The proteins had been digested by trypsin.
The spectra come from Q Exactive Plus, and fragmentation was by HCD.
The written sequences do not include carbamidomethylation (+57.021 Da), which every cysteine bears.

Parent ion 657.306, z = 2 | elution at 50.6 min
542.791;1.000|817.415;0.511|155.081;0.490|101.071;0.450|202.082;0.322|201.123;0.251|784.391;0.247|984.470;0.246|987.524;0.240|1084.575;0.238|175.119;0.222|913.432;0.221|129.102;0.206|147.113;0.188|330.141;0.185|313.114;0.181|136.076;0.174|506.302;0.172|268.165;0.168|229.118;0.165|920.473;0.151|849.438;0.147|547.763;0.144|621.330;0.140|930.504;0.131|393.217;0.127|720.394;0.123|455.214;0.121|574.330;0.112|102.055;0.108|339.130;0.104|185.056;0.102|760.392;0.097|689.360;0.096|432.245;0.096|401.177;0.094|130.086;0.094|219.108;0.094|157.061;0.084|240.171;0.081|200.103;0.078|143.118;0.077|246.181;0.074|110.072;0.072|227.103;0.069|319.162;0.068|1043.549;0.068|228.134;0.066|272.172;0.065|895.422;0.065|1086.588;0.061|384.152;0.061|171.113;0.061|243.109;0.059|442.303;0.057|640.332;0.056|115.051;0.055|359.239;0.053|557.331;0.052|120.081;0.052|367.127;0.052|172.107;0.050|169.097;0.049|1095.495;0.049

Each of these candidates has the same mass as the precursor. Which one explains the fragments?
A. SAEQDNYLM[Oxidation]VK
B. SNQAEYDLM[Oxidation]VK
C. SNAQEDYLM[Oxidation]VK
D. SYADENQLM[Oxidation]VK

Option B: SNQAEYDLM[Oxidation]VK.

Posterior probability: 0.99
Marked peaks:
y(1) 147.113
y(2) 246.181
y(3) 393.217
y(4) 506.302
y(5) 621.330
y(6) 784.391
y(7) 913.432
y(8) 984.470
b(2) 202.082
b(3) 330.141
b(4) 401.177
y(1)-H2O 129.102
y(1)-NH3 130.086
y(4)-CH4SO 442.303
y(5)-CH4SO 557.331
y(6)-CH4SO 720.394
y(7)-CH4SO 849.438
y(7)-H2O 895.422
y(8)-CH4SO 920.473
y(9)-NH3 1095.495
y(9)-H2O^2 547.763
b(2)-NH3 185.056
b(3)-NH3 313.114
b(4)-NH3 384.152
imm Q 101.071
imm E 102.055
imm Y 136.076